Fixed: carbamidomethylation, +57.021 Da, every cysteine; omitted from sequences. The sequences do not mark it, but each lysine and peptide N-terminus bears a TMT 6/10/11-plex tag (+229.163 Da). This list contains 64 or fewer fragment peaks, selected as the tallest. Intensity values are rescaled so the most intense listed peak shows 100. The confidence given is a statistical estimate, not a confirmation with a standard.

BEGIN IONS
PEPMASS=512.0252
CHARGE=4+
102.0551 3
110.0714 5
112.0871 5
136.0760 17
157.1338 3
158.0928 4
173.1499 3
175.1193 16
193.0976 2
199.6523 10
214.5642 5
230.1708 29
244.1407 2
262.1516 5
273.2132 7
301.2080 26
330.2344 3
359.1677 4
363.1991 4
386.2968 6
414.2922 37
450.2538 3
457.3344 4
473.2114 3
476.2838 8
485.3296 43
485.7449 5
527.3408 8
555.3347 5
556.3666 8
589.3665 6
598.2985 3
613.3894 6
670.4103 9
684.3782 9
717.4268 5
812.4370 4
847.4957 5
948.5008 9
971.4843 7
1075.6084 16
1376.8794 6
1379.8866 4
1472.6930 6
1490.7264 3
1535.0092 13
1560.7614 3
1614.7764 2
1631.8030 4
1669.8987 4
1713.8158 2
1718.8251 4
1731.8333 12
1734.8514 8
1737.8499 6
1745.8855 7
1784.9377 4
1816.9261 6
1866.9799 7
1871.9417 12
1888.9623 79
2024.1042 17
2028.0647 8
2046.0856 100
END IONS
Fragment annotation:
ion	m/z
immonium E	102.0551
immonium R-17	112.0871
immonium Y	136.0760
y1-17	158.0928
y1	175.1193
tag ion	230.1708
y2-18	244.1407
y2	262.1516
a1	273.2132
b1	301.2080
y3-17	359.1677
a2	386.2968
b2	414.2922
a3	457.3344
y4-17	473.2114
b3	485.3296
b4	556.3666
y8-17(2+)	598.2985
b5	613.3894
b6	670.4103
y5	847.4957
y7	1075.6084
y11-17	1472.6930
y12	1560.7614
y13-17	1614.7764
y13	1631.8030
b12	1669.8987
Call: ALAAGGYDVEKNNSR plus a sodium ion in place of a proton (+21.982 Da), site not determined, 90%
Protein: Histone H1.5 (H1-5, P16401)
Location: 68-82
Species: Homo sapiens

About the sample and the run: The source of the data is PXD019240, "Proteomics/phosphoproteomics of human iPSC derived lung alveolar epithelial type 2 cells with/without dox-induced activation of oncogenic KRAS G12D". In terms of species, the sample is from Homo sapiens. Enzyme: trypsin. The mass spectrometer was Q Exactive HF-X. Peaks come from MaxQuant's processed lists, in which most multiply charged fragments are given as 1+.